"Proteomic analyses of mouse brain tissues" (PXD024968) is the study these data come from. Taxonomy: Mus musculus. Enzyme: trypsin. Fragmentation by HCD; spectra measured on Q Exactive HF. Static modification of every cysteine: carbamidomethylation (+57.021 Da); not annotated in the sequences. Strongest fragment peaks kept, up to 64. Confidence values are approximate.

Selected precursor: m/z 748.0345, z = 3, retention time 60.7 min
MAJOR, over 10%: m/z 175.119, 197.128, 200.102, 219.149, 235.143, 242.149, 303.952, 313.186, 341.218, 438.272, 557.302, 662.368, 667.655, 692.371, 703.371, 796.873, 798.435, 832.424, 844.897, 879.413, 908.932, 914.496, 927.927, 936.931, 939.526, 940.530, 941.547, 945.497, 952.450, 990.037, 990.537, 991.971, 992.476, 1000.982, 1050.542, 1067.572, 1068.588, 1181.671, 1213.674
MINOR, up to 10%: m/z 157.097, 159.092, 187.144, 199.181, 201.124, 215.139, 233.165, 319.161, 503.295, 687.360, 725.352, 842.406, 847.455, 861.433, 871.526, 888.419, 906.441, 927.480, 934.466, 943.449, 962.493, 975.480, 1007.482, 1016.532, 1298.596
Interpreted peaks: {"242.149": "b3", "319.161": "y3", "667.655": "y19^3+", "703.371": "y6", "832.424": "y7", "844.897": "y15^2+", "908.932": "y17^2+", "927.480": "y8-18", "943.449": "y18-18^2+", "945.497": "y8", "952.450": "y18^2+", "962.493": "b19^2+", "991.971": "y19-18^2+", "992.476": "y19-17^2+", "1000.982": "y19^2+", "1016.532": "y9"}
Interpretation: AAVPSGASTGIYEALELRDGDK and a sodium ion in place of a proton (+21.982 Da), position not fixed by the fragments
How sure: low
Observed mass: 2241.082 Da